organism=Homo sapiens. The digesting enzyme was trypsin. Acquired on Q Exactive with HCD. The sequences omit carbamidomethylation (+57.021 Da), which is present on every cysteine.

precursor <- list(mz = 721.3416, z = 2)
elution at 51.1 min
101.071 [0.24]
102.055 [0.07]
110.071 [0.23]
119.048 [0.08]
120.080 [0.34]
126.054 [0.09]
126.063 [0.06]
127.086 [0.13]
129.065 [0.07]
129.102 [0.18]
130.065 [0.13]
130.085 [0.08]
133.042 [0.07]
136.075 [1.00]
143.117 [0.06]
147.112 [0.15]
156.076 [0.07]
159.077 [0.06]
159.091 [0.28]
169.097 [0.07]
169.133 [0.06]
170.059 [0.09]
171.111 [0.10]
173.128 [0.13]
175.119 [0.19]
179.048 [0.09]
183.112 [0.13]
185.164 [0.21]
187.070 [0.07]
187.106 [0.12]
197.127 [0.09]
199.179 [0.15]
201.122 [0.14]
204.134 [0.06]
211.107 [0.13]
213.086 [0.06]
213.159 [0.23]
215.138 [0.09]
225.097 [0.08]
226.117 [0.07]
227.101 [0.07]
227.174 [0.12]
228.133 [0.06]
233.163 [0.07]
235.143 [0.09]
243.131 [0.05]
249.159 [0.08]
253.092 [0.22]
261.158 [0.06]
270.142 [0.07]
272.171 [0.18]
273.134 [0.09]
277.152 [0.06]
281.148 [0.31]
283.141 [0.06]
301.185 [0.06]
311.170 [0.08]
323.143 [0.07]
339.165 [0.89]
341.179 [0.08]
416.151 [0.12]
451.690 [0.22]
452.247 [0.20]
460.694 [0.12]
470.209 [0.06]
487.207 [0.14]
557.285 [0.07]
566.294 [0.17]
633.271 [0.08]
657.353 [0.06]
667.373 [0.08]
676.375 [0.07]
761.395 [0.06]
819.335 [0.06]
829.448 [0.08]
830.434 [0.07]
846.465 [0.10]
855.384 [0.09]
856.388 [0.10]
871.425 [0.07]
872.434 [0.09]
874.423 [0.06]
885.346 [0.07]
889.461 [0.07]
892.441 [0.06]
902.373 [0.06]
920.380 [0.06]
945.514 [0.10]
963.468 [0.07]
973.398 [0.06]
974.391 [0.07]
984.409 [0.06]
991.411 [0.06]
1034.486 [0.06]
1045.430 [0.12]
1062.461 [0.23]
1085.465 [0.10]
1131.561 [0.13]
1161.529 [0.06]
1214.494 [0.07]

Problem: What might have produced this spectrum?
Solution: QGHFYGETAAVYV (0.99)

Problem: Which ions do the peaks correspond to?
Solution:
  136.075 imm. Y
  120.080 imm. F
  281.148 y2
  101.071 a1
  1062.461 b10
  110.071 imm. H
  451.690 b8-H2O^2
  487.207 b9-H2O^2
  460.694 b8^2
  1045.430 b10-NH3
  633.271 b5
  102.055 imm. E
  974.391 b9-NH3
  323.143 b3
  1161.529 b11
  902.373 b8-H2O
  819.335 b7
  920.380 b8
  973.398 b9-H2O
  991.411 b9
  470.209 b4

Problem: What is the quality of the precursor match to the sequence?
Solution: A theoretical m/z of 721.3410 puts the error at +0.9 ppm.

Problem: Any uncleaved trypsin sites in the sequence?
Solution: No site was missed.